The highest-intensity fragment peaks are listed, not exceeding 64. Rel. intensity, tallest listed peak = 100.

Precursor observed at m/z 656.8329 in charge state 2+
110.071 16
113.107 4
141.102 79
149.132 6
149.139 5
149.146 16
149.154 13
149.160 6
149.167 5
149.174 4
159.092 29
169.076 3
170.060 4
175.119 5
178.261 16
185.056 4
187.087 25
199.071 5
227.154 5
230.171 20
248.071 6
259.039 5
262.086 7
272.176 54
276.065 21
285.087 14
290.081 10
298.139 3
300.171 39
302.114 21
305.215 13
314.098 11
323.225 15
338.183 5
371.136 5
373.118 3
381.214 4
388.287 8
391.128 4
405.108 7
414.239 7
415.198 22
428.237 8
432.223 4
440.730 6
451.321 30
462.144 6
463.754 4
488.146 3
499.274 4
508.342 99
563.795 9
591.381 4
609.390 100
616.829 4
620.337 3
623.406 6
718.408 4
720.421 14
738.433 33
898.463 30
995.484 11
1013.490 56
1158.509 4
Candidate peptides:
1) LWDC(cam)ETGK(tmtpro)	confident, 99%
Molecular formula: C51[13C]7H90N12[15N]2O18S
Backbone bonds with an ion: 6 of 7
Taxon: Mus musculus
Fragment assignments: y1 (451.321), y2 (508.342), y3 (609.390), y4 (738.433), y5 (898.463), y6 (1013.490), b2 (300.171), b3 (415.198), y3-H2O (591.381), y4-H2O (720.421), y5-H2O(2+) (440.730), y6-H2O (995.484), a2 (272.176), int DC(cam)-CO (248.071), int C(cam)E-CO (262.086), int DC(cam) (276.065), int C(cam)E (290.081), int WD (302.114), int C(cam)ET-H2O (373.118), int C(cam)ET (391.128), int DC(cam)E (405.108), int WDC(cam) (462.144), imm(W) (159.092), cleaved tag (305.215)

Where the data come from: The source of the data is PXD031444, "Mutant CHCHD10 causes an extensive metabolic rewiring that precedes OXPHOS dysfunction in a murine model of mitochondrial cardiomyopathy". The sample was obtained from Mus musculus. Sample conditions: material: heart. Peptides were generated by digestion with trypsin. Which instrument and fragmentation? Orbitrap Fusion Lumos and HCD.